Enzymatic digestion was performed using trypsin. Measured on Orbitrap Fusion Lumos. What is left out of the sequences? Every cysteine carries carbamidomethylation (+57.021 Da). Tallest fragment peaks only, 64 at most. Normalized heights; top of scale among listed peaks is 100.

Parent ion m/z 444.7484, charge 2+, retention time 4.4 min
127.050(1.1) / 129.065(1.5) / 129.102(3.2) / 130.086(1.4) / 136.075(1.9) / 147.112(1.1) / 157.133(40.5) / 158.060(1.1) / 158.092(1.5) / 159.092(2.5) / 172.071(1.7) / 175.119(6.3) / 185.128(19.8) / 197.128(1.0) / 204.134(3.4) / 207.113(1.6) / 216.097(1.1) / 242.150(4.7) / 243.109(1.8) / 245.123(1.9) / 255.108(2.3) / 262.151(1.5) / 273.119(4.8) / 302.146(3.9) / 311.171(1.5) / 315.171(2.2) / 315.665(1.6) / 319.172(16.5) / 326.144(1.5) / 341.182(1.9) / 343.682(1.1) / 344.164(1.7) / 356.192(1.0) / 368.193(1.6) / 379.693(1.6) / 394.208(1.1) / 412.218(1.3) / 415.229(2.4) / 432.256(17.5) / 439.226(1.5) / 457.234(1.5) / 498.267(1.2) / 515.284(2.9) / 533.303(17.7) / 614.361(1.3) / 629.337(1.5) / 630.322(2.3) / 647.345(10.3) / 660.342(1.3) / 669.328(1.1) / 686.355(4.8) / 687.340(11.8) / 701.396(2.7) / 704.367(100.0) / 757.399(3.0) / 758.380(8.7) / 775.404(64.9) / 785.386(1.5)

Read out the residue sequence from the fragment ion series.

The precursor sits at m/z 444.7484 with charge 2+, so the neutral mass is 887.482 Da.

Reading from the C-terminal end, the y series starts at water plus a proton (19.018):
y1 175.119: +156.101 = R
y2 262.151: +87.032 = S
y3 319.172: +57.021 = G
y4 432.256: +113.084 = L/I
y5 533.303: +101.047 = T
y6 647.345: +114.042 = N
y7 704.367: +57.022 = G
y8 775.404: +71.037 = A
Intact peptide (MH+) less the final y ion: 113.09 = L/I

Take a proton (1.007) as the start and read the b series from the N-terminus:
b2 185.128: +184.121 = a mass that would fit A + L/I
b3 242.150: +57.022 = G
b4 356.192: +114.042 = N

The assignment is LAGNTLGSR, and calculation gives its mass as 887.482 Da. The mass differences alone cannot distinguish L from I.

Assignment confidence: very high, 99%
Fragment assignments: internal AG (129.065), a2 (157.133), y1-NH3 (158.092), internal GN (172.071), y1 (175.119), b2 (185.128), internal NT (216.097), b3 (242.150), internal AGN (243.109), y2-NH3 (245.123), internal GNT-H2O (255.108), y2 (262.151), internal GNT (273.119), y3-NH3 (302.146), y6-H2O(2+) (315.171), y6-NH3(2+) (315.665), y3 (319.172), y7-H2O(2+) (343.682), b4 (356.192), y8-NH3(2+) (379.693), y4-NH3 (415.229), y4 (432.256), b5-H2O (439.226), y5 (533.303), y6-H2O (629.337), y6-NH3 (630.322), y6 (647.345), y7-H2O (686.355), y7-NH3 (687.340), y7 (704.367), y8-H2O (757.399), y8-NH3 (758.380), y8 (775.404)